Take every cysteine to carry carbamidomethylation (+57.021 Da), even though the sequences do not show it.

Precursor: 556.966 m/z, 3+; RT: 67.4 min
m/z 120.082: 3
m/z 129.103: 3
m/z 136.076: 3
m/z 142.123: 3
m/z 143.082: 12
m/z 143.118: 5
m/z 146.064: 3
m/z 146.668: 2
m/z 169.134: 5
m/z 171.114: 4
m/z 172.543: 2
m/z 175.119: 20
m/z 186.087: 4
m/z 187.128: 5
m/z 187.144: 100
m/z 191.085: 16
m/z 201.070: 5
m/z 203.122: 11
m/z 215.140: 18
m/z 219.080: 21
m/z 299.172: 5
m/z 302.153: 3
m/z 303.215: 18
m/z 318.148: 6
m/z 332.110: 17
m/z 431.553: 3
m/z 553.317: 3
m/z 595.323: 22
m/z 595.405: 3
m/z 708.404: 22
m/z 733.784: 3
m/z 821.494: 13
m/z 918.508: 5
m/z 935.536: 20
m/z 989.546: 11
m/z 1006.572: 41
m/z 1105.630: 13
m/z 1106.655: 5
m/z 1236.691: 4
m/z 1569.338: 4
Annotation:
175.119 y(1)
303.215 y(2)
595.323 y(4)
708.404 y(5)
821.494 y(6)
935.536 y(7)
1006.572 y(8)
1105.630 y(9)
553.317 y(9)++
1236.691 y(10)
215.140 b(2)
918.508 y(7)-NH3
989.546 y(8)-NH3
187.144 a(2)
143.118 internal VA-CO
171.114 internal VA
186.087 internal AN
191.085 internal MS-CO
201.070 internal MS-H2O
219.080 internal MS
299.172 internal ANL
302.153 internal MVA
318.148 internal SMV
136.076 immonium Y
Putative IDs:
* TLMSMVANLLYEKR (99%)
Theoretical neutral mass: 1667.8739 Da; Intensity explained: 82%; Bond coverage: 10 of 13; Protein: Proteasome subunit beta type-3 (PSMB3, P49720); Species: Homo sapiens; Residues the ladder does not order: T1-L2, M3-S4, Y11-E12

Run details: The material is from Homo sapiens. The data were collected using HCD fragmentation.